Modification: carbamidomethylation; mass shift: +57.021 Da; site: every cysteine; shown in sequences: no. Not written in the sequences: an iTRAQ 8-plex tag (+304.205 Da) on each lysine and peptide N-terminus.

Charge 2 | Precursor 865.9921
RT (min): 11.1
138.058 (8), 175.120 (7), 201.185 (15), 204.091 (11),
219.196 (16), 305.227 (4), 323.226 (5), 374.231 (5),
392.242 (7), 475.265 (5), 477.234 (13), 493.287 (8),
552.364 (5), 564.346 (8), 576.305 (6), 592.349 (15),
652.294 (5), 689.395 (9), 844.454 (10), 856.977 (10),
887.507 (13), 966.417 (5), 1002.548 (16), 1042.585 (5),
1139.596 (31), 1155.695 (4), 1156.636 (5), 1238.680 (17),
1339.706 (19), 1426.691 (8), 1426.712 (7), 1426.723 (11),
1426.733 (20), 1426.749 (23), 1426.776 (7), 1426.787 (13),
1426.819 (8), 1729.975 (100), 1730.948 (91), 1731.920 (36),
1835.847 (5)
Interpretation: STVHDVVLVGGSTR
Confidence: 99%
Chemical formula: C67[13C]7H127N22[15N]O24
Error: +3.9 ppm
Share of listed intensity explained: 45%
Bond coverage: 9 of 13
Observed mass: 1729.970 Da
Peak labels:
* 175.120 = y1
* 392.242 = b1
* 477.234 = y5
* 493.287 = b2
* 576.305 = y6
* 592.349 = b3
* 689.395 = y7
* 844.454 = b5
* 856.977 = prec-H2O++
* 887.507 = y9
* 1002.548 = y10
* 1042.585 = b7
* 1139.596 = y11
* 1238.680 = y12
* 1339.706 = y13
* 1730.948 = prec

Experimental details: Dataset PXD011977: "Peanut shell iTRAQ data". The sample derives from Arachis hypogaea. The sample: run type: fraction series; material: shell; extract: high-pH reversed-phase peptide fraction; itraq channels: mixed treatment conditions. For digestion, trypsin was used. The measurements were made on TripleTOF 5600.